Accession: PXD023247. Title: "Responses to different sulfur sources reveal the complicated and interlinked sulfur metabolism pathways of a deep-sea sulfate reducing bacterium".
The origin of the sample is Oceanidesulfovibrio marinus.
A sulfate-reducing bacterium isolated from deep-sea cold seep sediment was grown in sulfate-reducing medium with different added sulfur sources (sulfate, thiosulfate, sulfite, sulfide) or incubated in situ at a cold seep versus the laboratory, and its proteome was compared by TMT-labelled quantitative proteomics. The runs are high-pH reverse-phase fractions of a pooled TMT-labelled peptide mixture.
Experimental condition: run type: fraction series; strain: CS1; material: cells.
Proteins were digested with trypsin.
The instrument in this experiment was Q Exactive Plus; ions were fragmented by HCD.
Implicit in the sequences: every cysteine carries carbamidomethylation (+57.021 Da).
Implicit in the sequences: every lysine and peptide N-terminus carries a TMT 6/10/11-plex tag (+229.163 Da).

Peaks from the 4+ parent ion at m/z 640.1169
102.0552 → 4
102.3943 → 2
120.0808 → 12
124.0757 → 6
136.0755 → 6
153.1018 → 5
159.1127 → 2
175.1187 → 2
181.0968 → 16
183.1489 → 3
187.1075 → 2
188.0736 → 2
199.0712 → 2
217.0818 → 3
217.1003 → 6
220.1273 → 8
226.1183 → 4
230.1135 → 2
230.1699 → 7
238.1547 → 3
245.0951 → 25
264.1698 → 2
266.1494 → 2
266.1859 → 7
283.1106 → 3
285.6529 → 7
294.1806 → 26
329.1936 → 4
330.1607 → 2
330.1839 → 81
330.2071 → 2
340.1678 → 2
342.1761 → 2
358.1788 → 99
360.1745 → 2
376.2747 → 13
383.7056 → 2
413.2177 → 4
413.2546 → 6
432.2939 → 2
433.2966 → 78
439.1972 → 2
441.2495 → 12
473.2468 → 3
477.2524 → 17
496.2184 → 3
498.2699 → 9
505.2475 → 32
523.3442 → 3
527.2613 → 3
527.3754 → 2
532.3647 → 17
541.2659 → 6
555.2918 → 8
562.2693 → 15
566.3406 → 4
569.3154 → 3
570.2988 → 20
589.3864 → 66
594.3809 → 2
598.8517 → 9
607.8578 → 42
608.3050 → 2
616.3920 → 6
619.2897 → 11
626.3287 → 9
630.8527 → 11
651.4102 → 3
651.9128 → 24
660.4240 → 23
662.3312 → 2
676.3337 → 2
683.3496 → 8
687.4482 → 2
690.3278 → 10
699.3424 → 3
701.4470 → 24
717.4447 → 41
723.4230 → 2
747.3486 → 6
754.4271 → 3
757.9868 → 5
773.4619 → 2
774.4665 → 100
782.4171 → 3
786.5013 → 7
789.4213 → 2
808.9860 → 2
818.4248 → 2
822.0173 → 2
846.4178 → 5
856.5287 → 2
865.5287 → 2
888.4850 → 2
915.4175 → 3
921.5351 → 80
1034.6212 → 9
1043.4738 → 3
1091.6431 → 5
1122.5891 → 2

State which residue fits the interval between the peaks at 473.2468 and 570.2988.
Peak-to-peak difference 97.0520; matches proline (P), residue mass 97.0528.

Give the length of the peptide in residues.
Residues: 21.

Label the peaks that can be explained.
[(175.1187, "y1+ +R"), (329.1936, "y3+ +PG"), (473.2468, "y5+ +GS"), (570.2988, "y6+ +P"), (285.6529, "y6++"), (699.3424, "y7+ +E"), (915.4175, "y9+ +SE"), (1043.4738, "y11+ +GA"), (523.3442, "b5++"), (616.3920, "b7++ +SV"), (651.9128, "b8++ +A"), (701.4470, "b9++ +V"), (757.9868, "b10++ +I"), (786.5013, "b11++ +G"), (822.0173, "b12++ +A"), (865.5287, "b13++ +S"), (856.5287, "b13-H2O++"), (921.5351, "b14-NH3++"), (102.0552, "E immonium"), (120.0808, "F immonium"), (230.1699, "whole tag")]

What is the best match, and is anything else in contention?
LFKPTSVAVIGASEEPGSPGR
Estimated confidence: very strong

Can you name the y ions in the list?
y1, y3, y5, y6, y7, y9 and y11.

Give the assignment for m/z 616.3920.
m/z 616.3920 is due to b7++, that is, the first 7 residues (LFKPTSV), charge 2+.